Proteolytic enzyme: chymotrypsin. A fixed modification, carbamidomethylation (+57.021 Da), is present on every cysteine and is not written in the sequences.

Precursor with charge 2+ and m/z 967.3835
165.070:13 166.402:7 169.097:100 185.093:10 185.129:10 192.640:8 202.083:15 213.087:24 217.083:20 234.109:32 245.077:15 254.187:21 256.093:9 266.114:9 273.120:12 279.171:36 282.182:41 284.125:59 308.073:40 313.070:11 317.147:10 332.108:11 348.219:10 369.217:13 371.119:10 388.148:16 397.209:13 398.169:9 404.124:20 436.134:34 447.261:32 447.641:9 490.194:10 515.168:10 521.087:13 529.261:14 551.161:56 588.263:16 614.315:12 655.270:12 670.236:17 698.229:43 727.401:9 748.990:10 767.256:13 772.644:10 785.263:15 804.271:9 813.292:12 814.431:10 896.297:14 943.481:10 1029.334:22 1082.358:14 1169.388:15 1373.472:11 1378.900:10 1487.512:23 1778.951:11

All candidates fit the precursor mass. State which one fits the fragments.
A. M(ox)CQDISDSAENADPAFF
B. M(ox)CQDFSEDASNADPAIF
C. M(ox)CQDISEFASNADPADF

B (M(ox)CQDFSEDASNADPAIF). Matched fragment ions of the b and y series: 3 for A, 9 for B and 3 for C.

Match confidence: confident, 99%
Fragment ions:
int. ADP	284.125
b4+	551.161
b5+	698.229
int. PAI	282.182
b2+	308.073
y2+	279.171
b3+	436.134
y4+	447.261
b13+	1487.512
b8+	1029.334
int. CQD	404.124
a5+	670.236
int. DASN	388.148
b10-H2O+	1169.388
b6+	785.263
b7-H2O+	896.297
b9-H2O+	1082.358
b6-H2O+	767.256
int. DPAI	397.209
int. ASN	273.120
int. SED	332.108
int. NADP	398.169